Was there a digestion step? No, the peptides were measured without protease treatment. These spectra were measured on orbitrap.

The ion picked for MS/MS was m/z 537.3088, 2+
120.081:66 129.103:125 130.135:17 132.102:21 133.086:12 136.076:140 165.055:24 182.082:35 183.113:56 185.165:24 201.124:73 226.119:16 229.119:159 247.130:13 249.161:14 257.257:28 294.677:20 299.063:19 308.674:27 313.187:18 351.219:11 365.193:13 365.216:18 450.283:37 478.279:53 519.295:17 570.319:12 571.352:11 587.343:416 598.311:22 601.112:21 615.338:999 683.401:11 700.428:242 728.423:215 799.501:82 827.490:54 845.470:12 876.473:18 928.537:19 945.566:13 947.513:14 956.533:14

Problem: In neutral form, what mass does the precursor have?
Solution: Applying (m/z − 1.00728) × 2 yields 1072.603 Da.

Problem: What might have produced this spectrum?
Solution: (-17.03)-QPRLHIVEV - 99%

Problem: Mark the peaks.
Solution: 229.119 [y2-H2O] | 247.130 [y2] | 365.193 [b3] | 450.283 [a4] | 478.279 [b4] | 587.343 [a5] | 598.311 [b5-NH3] | 615.338 [b5] | 700.428 [a6] | 728.423 [b6] | 799.501 [a7] | 827.490 [b7] | 928.537 [a8] | 956.533 [b8]

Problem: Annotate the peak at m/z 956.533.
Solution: The ion b8 gives the peak at m/z 956.533; it corresponds to the first 8 residues (QPRLHIVE), charge 1+.

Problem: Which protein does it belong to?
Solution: Eomesodermin homolog (EOMES, O95936), residues 397 to 405; number of other genes with the same peptide: 1.

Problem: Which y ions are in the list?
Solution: y2.